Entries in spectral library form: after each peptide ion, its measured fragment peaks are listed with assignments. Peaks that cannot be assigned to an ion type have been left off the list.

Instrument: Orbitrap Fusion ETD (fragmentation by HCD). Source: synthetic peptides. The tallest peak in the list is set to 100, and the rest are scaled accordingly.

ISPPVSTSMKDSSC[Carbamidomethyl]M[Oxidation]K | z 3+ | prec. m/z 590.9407
524.234 / 100 [y14+++]
785.848 / 51 [y14++]
737.321 / 38 [y13++]
753.853 / 19 [y14-CH4SO++]
705.326 / 18 [y13-CH4SO++]
129.102 / 17 [y1-H2O]
829.364 / 10 [y15++]
173.128 / 9 [a2]
639.263 / 9 [y11++]
147.113 / 8 [y1]
491.882 / 8 [y13+++]
201.122 / 8 [b2]
743.262 / 8 [y6]
294.179 / 8 [int. PPV]
688.796 / 5 [y12++]
628.242 / 5 [y5]
564.250 / 4 [y5-CH4SO]
679.262 / 4 [y6-CH4SO]
1277.523 / 4 [y11]
Posterior probability: 0.98

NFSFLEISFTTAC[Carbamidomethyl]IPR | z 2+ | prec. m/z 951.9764
1052.519 / 100 [y9]
1165.605 / 54 [y10]
1294.642 / 49 [y11]
331.140 / 39 [b3-H2O]
818.411 / 36 [y7]
272.172 / 35 [y2]
965.479 / 35 [y8]
262.118 / 33 [b2]
234.124 / 26 [a2]
478.210 / 23 [b4-H2O]
1407.723 / 21 [y12]
717.368 / 17 [y6]
616.324 / 15 [y5]
349.150 / 15 [b3]
120.081 / 9 [imm. F]
545.282 / 9 [y4]
477.238 / 8 [int. SFLE]
385.254 / 7 [y3]
348.190 / 6 [int. SFL]
Posterior probability: 0.99

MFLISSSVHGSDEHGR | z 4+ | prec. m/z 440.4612
627.775 / 100 [y12++]
251.121 / 84 [a2]
120.081 / 69 [imm. F]
447.693 / 63 [y8++]
110.071 / 58 [imm. H]
757.320 / 57 [y7]
199.180 / 36 [int. LI-CO]
684.318 / 32 [y13++]
894.382 / 31 [y8]
104.053 / 29 [imm. M]
233.165 / 28 [int. FL-CO]
279.116 / 24 [b2]
584.258 / 22 [y11++]
448.189 / 18 [y8++ M+1]
498.243 / 18 [y4]
173.129 / 15 [int. IS-CO]
540.742 / 14 [y10++]
618.772 / 14 [y12-H2O++]
201.123 / 13 [int. IS]
700.302 / 11 [y6]
261.159 / 11 [int. FL]
227.175 / 10 [int. LI]
369.201 / 10 [y3]
175.119 / 10 [y1]
102.055 / 10 [imm. E]
232.140 / 9 [y2]
240.619 / 9 [y4-H2O++]
497.234 / 8 [y9++]
Posterior probability: 0.99

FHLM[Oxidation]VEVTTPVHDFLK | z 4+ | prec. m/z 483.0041
428.239 / 100 [y7++]
545.253 / 94 [b4]
855.471 / 85 [y7]
644.321 / 55 [b5]
398.219 / 50 [b3]
659.350 / 38 [y5]
478.762 / 35 [y8++]
285.134 / 30 [b2]
102.055 / 30 [imm. E]
773.365 / 27 [b6]
120.081 / 23 [imm. F]
183.112 / 22 [int. VT-H2O]
201.123 / 22 [int. VT]
130.086 / 21 [y1-NH3]
175.107 / 19 [int. TT-CO]
616.326 / 19 [a5]
469.757 / 18 [y8-H2O++]
147.113 / 18 [y1]
956.524 / 18 [y8]
578.821 / 16 [y10++]
709.367 / 16 [b6-CH4SO]
273.130 / 16 [b4++]
529.288 / 16 [y9++]
634.338 / 15 [y11-H2O++]
203.102 / 14 [int. TT]
129.102 / 14 [y1-H2O]
169.134 / 12 [int. PV-CO]
758.420 / 12 [y6]
110.071 / 12 [imm. H]
522.291 / 12 [y4]
229.118 / 11 [int. VE]
596.283 / 10 [int. PVHDF]
173.128 / 10 [int. VT-CO]
407.265 / 10 [y3]
1057.574 / 10 [y9]
330.178 / 8 [y5++]
449.216 / 8 [int. PVHD]
197.128 / 7 [int. PV]
185.092 / 7 [int. TT-H2O]
710.362 / 6 [b6-CH4SO M+1]
387.186 / 6 [b6++]
260.196 / 5 [y2]
253.092 / 5 [int. HD]
334.187 / 5 [int. PVH]
569.816 / 5 [y10-H2O++]
513.245 / 5 [int. HDFL]
261.126 / 5 [int. LM[Oxidation]]
Posterior probability: 0.99